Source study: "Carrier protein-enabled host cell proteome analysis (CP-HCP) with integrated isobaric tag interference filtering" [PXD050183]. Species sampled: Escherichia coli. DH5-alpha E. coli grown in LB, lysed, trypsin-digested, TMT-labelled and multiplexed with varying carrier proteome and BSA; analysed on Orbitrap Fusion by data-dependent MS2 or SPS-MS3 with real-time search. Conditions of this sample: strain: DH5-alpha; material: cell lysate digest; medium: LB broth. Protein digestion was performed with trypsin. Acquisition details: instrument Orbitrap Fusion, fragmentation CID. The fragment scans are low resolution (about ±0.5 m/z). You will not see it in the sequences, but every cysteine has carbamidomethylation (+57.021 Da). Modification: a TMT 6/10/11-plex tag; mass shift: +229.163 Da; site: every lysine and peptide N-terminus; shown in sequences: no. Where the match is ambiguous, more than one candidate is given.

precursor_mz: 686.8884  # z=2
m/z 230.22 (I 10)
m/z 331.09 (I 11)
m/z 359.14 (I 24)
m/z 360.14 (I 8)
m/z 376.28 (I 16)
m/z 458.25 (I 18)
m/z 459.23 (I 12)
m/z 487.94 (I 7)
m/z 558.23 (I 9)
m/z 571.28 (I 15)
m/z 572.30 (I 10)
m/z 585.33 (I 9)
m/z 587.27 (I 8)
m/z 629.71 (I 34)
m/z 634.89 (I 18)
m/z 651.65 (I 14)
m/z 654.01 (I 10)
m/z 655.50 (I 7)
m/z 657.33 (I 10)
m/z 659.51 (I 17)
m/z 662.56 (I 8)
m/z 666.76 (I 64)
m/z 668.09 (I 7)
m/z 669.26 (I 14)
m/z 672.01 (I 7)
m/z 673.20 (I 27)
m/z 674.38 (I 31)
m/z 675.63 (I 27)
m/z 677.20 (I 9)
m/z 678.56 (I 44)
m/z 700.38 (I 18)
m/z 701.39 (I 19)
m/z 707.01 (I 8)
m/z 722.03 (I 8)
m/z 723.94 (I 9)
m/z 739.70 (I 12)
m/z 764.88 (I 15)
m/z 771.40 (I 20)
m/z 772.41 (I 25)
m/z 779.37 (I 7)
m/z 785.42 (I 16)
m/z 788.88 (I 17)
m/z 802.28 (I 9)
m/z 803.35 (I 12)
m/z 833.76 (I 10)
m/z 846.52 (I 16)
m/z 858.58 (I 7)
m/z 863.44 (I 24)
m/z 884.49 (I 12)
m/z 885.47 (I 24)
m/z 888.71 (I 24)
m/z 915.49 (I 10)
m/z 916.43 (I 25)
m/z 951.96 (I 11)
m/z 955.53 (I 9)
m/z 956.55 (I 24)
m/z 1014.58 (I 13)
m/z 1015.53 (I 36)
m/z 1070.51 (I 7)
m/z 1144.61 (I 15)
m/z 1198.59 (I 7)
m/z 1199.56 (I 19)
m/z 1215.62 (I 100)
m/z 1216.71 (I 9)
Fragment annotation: {"y6": 673.20, "b1": 359.14, "b5": 771.40, "b4": 700.38, "b2": 458.25, "b3": 571.28, "y9": 1014.58, "b6": 884.49, "a1": 331.09, "y8": 915.49, "b7": 955.53, "y7": 802.28, "b1 M+1": 360.14, "b9": 1198.59}
Leading candidate: EVLEALANER
Conf.: 0.99
Precursor error: +4.5 ppm
Share of listed intensity explained: 18%
Backbone bonds with an ion: 8 of 9
Source protein: Shikimate kinase 1 (aroK, P0A6D9)
Observed mass: 1371.762 Da
Order taken from the database: N8-E9